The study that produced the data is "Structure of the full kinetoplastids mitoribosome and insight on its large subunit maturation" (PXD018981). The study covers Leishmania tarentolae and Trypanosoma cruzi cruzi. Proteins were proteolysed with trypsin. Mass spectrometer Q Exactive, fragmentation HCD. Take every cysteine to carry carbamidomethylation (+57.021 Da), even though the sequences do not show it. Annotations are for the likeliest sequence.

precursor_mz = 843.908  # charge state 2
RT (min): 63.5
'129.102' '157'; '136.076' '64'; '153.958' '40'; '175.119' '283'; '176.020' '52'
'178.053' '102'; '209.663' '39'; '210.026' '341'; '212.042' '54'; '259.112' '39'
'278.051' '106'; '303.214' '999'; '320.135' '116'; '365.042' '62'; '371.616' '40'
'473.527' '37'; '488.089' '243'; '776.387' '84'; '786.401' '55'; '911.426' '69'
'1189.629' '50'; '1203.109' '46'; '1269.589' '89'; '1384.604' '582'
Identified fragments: 175.119 = y1; 303.214 = y2; 776.387 = y7; 786.401 = y13²⁺; 911.426 = b7; 1384.604 = b12; 136.076 = Y immonium
Match: DLYFRTDSEAADKR, 0.90
Calculated mass: 1685.8009 Da; Share of listed intensity explained: 57%; Cleavages seen: 4 of 13; Protein match: Uncharacterized protein (LtaPh_2316300, A0A640KGG8); Location: 214-227; Taxon: Leishmania tarentolae